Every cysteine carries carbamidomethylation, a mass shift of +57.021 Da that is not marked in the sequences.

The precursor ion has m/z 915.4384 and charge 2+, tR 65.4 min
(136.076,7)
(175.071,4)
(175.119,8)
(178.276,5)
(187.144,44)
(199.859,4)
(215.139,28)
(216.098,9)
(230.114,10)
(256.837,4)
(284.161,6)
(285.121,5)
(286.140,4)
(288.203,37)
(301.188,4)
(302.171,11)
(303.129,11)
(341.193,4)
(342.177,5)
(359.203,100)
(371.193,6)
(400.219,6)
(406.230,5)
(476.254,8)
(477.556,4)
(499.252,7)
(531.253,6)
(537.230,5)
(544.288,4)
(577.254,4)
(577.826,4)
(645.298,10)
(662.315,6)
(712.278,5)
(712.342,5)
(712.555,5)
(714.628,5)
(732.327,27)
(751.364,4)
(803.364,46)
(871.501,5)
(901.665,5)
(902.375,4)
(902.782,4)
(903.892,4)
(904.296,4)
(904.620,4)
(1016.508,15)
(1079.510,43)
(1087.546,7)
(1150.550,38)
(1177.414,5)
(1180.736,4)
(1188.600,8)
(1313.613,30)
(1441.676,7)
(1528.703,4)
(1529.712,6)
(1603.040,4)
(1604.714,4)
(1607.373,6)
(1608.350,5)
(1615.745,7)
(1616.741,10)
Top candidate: TLSSQYAYLASNGDPSR
Reliability: 99%
Other contenders: -
Molecular formula: C78H120N22O29 | Precursor error: +1.7 ppm | Explained intensity: 70% | Backbone bonds with an ion: 12 of 16 | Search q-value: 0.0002 | Neutral mass: 1828.862 Da
Interpreted peaks: 136.076 = immonium Y | 175.071 = internal SS | 175.119 = y1+ | 187.144 = a2+ | 215.139 = b2+ | 216.098 = internal SQ | 284.161 = b3-H2O+ | 285.121 = internal SSQ-H2O | 302.171 = b3+ | 303.129 = internal SSQ | 341.193 = y3-H2O+ | 342.177 = y3-NH3+ | 359.203 = y3+ | 371.193 = b4-H2O+ | 499.252 = b5-H2O+ | 531.253 = y5+ | 645.298 = y6+ | 662.315 = b6-H2O+ | 712.342 = y13-H2O++ | 732.327 = y7+ | 751.364 = b7+ | 803.364 = y8+ | 1079.510 = y10+ | 1150.550 = y11+ | 1313.613 = y12+ | 1441.676 = y13+ | 1528.703 = y14+ | 1529.712 = y14+ isotope | 1615.745 = y15+ | 1616.741 = y15+ isotope
Probable second peptide in the scan: SAAVAELTAPAATEAPMTK [z=2] - 230.114 = b3+ | 400.219 = b5+ | 476.254 = y4+ | 1016.508 = y10+ | 1087.546 = y11+ | 1188.600 = y12+

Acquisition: Species sampled: Phaffia rhodozyma. Sample conditions: strain: CBS 6938; material: cells; time: 12 h culture; extract: K-ε-GG ubiquitin remnant peptide enrichment. The protein sample was treated with trypsin for digestion. Mass spectrometer Q Exactive HF-X, fragmentation HCD.